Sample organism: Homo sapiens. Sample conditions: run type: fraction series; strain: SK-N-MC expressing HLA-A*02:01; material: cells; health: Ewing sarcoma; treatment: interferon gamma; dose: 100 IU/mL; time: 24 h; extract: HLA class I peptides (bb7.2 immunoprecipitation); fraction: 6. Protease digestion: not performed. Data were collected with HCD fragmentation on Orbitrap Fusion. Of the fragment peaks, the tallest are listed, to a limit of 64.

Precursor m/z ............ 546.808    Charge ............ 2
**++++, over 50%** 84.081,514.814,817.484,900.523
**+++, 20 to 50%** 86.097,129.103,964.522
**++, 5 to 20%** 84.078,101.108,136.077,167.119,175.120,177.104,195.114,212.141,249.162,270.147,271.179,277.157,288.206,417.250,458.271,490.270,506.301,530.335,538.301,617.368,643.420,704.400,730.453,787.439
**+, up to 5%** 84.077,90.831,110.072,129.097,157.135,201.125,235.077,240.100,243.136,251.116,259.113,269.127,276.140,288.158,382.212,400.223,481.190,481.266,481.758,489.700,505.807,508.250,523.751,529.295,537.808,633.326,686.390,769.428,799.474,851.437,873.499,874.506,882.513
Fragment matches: imm(K-NH3) = 84.08, y7 = 817.48, y8-CH4SO = 900.52, precursor-CH4SO²⁺ = 514.81, y8 = 964.52, imm(L/I) = 86.10, precursor-NH3²⁺ = 538.30, y6 = 730.45, y4 = 530.34, b2-CH4SO = 212.14, y5 = 643.42, y2 = 288.21, y3 = 417.25, int. SSL-H2O = 270.15, y2-NH3 = 271.18, a1 = 101.11, b2 = 276.14, y7-H2O = 799.47, precursor-H2O²⁺ = 537.81, int. SSL = 288.16, y3-NH3 = 400.22, b8²⁺ = 481.27, b2-NH3 = 259.11
Assignment: KM(+15.99)SSLLERL
ID confidence: 0.99
Alternatives: none close
Mods: oxidation on M2
Elemental formula: C46H85N13O15S
Theoretical neutral mass: 1091.6009 Da
Intensity explained: 64%
Backbone bonds with an ion: 8 of 8
Source protein: Mediator of RNA polymerase II transcription subunit 1 (MED1, Q15648)
Species: Homo sapiens
Observed mass: 1091.601 Da
Order not fixed by the main ion series: none